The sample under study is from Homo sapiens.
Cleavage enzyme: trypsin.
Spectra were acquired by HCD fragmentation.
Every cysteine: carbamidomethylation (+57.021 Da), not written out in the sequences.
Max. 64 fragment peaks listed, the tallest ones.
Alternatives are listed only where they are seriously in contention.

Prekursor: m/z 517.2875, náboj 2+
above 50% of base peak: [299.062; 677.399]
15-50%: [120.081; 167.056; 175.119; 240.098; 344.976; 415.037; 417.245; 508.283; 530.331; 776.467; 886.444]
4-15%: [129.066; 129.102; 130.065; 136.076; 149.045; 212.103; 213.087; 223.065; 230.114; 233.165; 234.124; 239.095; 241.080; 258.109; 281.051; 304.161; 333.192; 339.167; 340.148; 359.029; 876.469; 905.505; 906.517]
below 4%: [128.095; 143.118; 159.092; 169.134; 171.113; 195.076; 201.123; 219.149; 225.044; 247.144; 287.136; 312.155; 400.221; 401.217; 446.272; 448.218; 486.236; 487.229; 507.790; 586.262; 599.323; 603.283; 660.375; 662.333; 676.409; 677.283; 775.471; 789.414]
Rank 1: QQ[Deamidated]VFLLER
Estimated confidence: fairly high
Runners-up: none
Mods: deamidation on Q2; Molecular formula: C47H76N12O14; Theoretical neutral mass: 1032.5604 Da; Precursor error: +0.0 ppm; Intensity explained: 53%; Organism: Homo sapiens; Precursor neutral mass: 1032.560 Da
Marked peaks:
ion	m/z
y1+	175.119
y2+	304.161
y3+	417.245
y4+	530.331
y5+	677.399
y6+	776.467
y7+	905.505
b2+	258.109
y2-NH3+	287.136
y3-NH3+	400.221
y5-NH3+	660.375
b2-H2O+	240.098
b2-NH3+	241.080
b3-H2O+	339.167
b3-NH3+	340.148
b4-H2O+	486.236
b5-H2O+	599.323
a2+	230.114
parent-H2O++	508.283
internal-VF-CO	219.149
internal-VF	247.144
immonium F	120.081
y7+ isotope	906.517